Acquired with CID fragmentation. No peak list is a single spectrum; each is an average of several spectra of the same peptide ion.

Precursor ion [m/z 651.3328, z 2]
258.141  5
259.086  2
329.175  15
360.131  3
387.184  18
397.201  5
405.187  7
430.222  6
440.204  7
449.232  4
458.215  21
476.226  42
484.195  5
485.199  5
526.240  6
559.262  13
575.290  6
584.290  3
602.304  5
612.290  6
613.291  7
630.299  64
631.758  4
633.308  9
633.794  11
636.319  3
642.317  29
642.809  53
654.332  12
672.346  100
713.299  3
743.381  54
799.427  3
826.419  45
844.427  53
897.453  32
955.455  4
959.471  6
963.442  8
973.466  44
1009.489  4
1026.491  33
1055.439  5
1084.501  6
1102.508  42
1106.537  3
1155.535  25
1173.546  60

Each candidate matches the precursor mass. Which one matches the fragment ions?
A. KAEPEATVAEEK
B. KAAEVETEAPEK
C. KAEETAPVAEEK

Answer: C
b and y ions matched to peaks: 12 for A, 4 for B and 18 for C.

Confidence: confident, 99%
Identified fragments: y6 = 672.346, b6 = 630.299, y11 = 1173.546, y7 = 743.381, prec-NH3^2 = 642.809, y8 = 844.427, b8 = 826.419, y9 = 973.466, y10 = 1102.508, y4 = 476.226, b10 = 1026.491, b9 = 897.453, prec-H2O^2 = 642.317, b11 = 1155.535, b4 = 458.215, y3-H2O = 387.184, b3 = 329.175, b5 = 559.262, y6-H2O = 654.332, b4-H2O = 440.204, y3 = 405.187, y5 = 575.290, a4 = 430.222, y10-H2O = 1084.501, b6-H2O = 612.290, internal PVAEE = 526.240, a6 = 602.304, internal PVAE = 397.201, y2-H2O = 258.141, b9^2 = 449.232, y9-H2O = 955.455, internal EET = 360.131, internal EE = 259.086